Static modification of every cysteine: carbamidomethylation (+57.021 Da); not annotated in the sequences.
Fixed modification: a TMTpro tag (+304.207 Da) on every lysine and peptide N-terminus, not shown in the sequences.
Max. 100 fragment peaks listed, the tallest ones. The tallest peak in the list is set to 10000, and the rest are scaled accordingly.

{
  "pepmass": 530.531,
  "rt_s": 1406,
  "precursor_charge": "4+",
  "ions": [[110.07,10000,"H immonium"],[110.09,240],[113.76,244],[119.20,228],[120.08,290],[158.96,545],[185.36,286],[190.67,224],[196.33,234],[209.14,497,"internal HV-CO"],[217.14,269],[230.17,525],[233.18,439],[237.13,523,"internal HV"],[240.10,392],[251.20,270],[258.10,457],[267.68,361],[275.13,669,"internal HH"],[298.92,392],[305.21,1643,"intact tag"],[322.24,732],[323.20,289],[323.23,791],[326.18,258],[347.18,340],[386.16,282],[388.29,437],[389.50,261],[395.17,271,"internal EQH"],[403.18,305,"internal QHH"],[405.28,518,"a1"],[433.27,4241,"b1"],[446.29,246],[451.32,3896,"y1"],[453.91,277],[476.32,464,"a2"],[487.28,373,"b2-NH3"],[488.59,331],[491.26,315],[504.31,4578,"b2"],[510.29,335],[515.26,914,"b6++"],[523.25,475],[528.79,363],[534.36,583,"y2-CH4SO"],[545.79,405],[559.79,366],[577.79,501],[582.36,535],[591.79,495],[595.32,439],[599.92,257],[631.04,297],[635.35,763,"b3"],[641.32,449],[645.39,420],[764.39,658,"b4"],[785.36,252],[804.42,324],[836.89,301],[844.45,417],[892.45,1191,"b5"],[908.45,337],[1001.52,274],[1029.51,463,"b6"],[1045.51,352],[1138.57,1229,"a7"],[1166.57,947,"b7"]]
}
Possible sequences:
#1 QAMEQHHVQQM(+15.99)K, tentative
#2 QAM(+15.99)EQHHVQQMK, doubtful
#3 QAMEQHH(+15.99)VQQMK, doubtful
#4 QAMEQH(+15.99)HVQQMK, doubtful
Localization is not certain.
From protein: Myosin phosphatase Rho interacting protein (Mprip, A0A0G2JUR5)
Observed mass: 2118.095 Da

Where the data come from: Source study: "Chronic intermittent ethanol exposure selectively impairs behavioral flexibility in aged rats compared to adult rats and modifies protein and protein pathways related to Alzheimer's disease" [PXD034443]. Organism(s): Rattus norvegicus. The proteins were cleaved with trypsin. MS/MS acquired on Q Exactive HF.